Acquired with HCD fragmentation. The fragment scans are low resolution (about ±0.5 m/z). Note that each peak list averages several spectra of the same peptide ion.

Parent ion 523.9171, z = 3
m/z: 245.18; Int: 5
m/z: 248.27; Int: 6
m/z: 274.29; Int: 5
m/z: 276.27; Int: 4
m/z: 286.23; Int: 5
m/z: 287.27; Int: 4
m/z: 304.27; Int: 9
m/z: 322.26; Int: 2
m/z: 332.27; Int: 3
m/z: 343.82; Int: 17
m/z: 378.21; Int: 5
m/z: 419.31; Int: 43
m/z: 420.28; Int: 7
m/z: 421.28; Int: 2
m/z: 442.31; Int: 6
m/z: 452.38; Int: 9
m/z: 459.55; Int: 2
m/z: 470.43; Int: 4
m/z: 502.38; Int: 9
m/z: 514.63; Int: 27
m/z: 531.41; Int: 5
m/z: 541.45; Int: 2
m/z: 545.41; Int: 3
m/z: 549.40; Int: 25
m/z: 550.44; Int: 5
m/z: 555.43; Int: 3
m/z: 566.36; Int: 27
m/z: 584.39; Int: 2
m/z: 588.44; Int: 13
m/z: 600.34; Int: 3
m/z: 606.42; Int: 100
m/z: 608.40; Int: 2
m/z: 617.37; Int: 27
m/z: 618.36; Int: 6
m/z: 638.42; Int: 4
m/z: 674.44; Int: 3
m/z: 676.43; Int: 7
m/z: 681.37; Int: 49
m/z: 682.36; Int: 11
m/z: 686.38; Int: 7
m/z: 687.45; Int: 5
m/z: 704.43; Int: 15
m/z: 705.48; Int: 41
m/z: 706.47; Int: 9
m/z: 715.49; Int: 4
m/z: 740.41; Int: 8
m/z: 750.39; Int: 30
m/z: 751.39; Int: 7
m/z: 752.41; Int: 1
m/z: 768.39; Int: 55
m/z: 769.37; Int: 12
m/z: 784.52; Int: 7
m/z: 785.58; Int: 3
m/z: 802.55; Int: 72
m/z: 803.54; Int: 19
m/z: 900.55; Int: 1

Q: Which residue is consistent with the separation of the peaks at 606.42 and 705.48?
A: A residue mass of 99.07, that of valine (V), matches the observed gap of 99.06.

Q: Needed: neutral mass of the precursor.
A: 1568.729 Da; that is (m/z − 1.00728) times 3.

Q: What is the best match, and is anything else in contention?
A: RFDM(+15.99)DSPVGPFGTK (confidence 0.99)

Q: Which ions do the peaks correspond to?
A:
248.27 → y2
276.27 → a2
286.23 → b2-H2O
304.27 → b2
419.31 → b3
420.28 → b3 isotope
452.38 → y4
502.38 → b9-H2O^2
531.41 → y5-H2O
549.40 → y5
550.44 → y5 isotope
566.36 → b4
588.44 → y6-H2O
606.42 → y6
681.37 → b5
682.36 → b5 isotope
705.48 → y7
706.47 → y7 isotope
740.41 → a6
750.39 → b6-H2O
768.39 → b6
769.37 → b6 isotope
784.52 → y8-H2O
785.58 → y8-H2O isotope
802.55 → y8
803.54 → y8 isotope

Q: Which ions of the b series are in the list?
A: b2, b3, b4, b5 and b6.

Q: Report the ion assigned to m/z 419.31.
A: Assignment for m/z 419.31: b3, i.e. the first 3 residues (RFD), charge 1+.

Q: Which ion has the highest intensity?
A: Peak at m/z 606.42, assigned y6: the last 6 residues (GPFGTK), charge 1+.

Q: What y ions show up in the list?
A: y2, y4, y5, y6, y7 and y8.